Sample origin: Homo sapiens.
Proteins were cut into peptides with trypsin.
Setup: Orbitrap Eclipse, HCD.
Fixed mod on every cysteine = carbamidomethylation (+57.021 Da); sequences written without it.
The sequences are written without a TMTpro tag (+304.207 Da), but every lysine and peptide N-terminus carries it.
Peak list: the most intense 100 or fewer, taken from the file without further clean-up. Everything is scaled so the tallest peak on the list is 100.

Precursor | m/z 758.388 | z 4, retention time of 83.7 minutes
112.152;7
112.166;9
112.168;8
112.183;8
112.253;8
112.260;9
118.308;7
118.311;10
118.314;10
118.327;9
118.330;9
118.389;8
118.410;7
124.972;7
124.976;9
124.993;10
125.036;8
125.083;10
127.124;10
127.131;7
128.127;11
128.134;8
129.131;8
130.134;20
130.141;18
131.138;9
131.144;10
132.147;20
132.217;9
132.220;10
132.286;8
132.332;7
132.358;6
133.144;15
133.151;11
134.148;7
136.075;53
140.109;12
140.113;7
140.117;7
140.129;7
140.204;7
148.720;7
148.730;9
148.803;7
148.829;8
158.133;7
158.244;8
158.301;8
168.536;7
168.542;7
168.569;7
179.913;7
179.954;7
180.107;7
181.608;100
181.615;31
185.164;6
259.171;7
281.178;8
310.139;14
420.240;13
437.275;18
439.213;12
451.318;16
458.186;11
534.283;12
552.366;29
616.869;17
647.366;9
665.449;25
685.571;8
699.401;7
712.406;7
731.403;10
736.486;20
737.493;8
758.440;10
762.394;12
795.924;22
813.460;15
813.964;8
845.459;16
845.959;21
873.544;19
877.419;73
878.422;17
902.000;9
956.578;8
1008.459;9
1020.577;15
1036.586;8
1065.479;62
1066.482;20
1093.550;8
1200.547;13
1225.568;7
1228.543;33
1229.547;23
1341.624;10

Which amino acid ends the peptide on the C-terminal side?
Lysine (K).

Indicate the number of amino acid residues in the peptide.
The peptide is 21 residues long.

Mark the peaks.
127.124 is reporter ion, 127.131 is reporter ion, 128.127 is reporter ion, 128.134 is reporter ion, 129.131 is reporter ion, 130.134 is reporter ion, 130.141 is reporter ion, 131.138 is reporter ion, 131.144 is reporter ion, 132.147 is reporter ion, 133.144 is reporter ion, 133.151 is reporter ion, 134.148 is reporter ion, 136.075 is Y immonium, 420.240 is b1, 437.275 is y5^2, 451.318 is y1, 458.186 is internal NLDD, 534.283 is b2, 552.366 is y2, 616.869 is y8^2, 647.366 is b3, 665.449 is y3, 699.401 is y10-64^2, 731.403 is y10^2, 736.486 is y4, 737.493 is y4 13C, 762.394 is b4, 795.924 is y11^2, 813.460 is y12-64^2, 813.964 is y12-64^2 13C, 845.459 is y12^2, 845.959 is y12^2 13C, 873.544 is y5, 877.419 is b5, 878.422 is b5 13C, 902.000 is y13^2, 956.578 is y6-64, 1008.459 is b6, 1020.577 is y6, 1065.479 is b7, 1066.482 is b7 13C, 1200.547 is a8, 1228.543 is b8, 1229.547 is b8 13C, 1341.624 is b9

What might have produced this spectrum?
DNLDDMGYIVENDVIM(ox)HALTK
Probability: 99%

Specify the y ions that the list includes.
y1, y2, y3, y4, y5, y6, y8, y10, y11, y12 and y13.

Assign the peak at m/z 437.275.
The ion y5^2 accounts for m/z 437.275: the last 5 residues (HALTK), charge 2+.

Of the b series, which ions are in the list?
b1, b2, b3, b4, b5, b6, b7, b8 and b9.